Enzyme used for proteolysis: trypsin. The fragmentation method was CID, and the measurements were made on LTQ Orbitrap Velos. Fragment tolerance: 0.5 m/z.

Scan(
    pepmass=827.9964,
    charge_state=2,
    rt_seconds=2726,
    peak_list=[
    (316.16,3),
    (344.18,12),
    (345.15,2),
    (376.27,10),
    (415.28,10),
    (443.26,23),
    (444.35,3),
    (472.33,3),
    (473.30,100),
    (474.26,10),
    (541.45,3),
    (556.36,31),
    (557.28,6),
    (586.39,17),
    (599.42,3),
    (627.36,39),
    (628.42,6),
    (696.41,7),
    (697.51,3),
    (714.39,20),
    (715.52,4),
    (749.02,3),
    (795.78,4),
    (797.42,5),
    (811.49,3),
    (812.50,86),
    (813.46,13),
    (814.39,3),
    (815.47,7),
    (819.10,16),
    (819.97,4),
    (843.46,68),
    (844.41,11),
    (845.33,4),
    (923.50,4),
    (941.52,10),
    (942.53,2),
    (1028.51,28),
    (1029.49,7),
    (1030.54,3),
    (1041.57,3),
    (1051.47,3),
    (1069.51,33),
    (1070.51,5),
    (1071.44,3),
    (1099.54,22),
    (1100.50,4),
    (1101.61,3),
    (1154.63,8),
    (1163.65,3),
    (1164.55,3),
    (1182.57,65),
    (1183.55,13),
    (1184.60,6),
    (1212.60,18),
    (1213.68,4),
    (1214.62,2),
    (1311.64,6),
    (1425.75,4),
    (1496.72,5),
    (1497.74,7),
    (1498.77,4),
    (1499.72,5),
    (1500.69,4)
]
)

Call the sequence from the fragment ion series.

The precursor sits at m/z 827.9964 with charge 2+, so the neutral mass is 1653.978 Da.

From a start of water plus a proton (19.018), the y ions read from the C-terminal end:
y1 376.27: +357.25 = K(+229.16)
y2 473.30: +97.03 = P
y3 586.39: +113.09 = L/I
y5 812.50: +226.11 = a gap (could be E + P, or L/I + L/I, in either order)
y6 941.52: +129.02 = E
y7 1028.51: +86.99 = S
y8 1099.54: +71.03 = A
y9 1212.60: +113.06 = L/I
From the last y ion to the whole peptide (MH+): 442.39 = a gap (could be G + R, or N + V, after taking off the terminal +229.16, in either order)

Reading from the N-terminal end, the b series starts at a proton (1.007):
b1 344.18: +343.17 = N with the terminal +229.16
b2 443.26: +99.08 = V
b3 556.36: +113.10 = L/I
b4 627.36: +71.00 = A
b5 714.39: +87.03 = S
b6 843.46: +129.07 = E
b8 1069.51: +226.05 = a gap (could be E + P, or L/I + L/I, in either order)
b9 1182.57: +113.06 = L/I
The gap from the last b ion to the whole peptide (MH+, less water) is 454.40, which corresponds to a gap (could be K(+229.16) + P, in either order)

Partial sequence: [TMT6plex]-NVLASE{226.05}LPK[TMT6plex]. L stands for leucine or isoleucine, which have the same mass.

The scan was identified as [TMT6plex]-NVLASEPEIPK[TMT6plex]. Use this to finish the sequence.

Gap 226.05 -> PE (226.095)
Whole peptide: calculated 1653.971 Da, measured 1653.978.

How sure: 0.99
Assigned peaks:
  376.27 y1
  473.30 y2
  586.39 y3
  812.50 y5
  941.52 y6
  1028.51 y7
  1099.54 y8
  1212.60 y9
  344.18 b1
  443.26 b2
  556.36 b3
  627.36 b4
  714.39 b5
  843.46 b6
  1069.51 b8
  1182.57 b9
  696.41 b5-H2O
  1051.47 b8-H2O
  1164.55 b9-H2O
  316.16 a1
  415.28 a2
  599.42 a4
  815.47 a6
  1041.57 a8
  1154.63 a9
  819.10 prec-H2O^2+
  444.35 b2 isotope
  474.26 y2 isotope
  557.28 b3 isotope
  628.42 b4 isotope
  813.46 y5 isotope
  844.41 b6 isotope
  942.53 y6 isotope
  1029.49 y7 isotope
  1070.51 b8 isotope
  1100.50 y8 isotope
  1183.55 b9 isotope
  1213.68 y9 isotope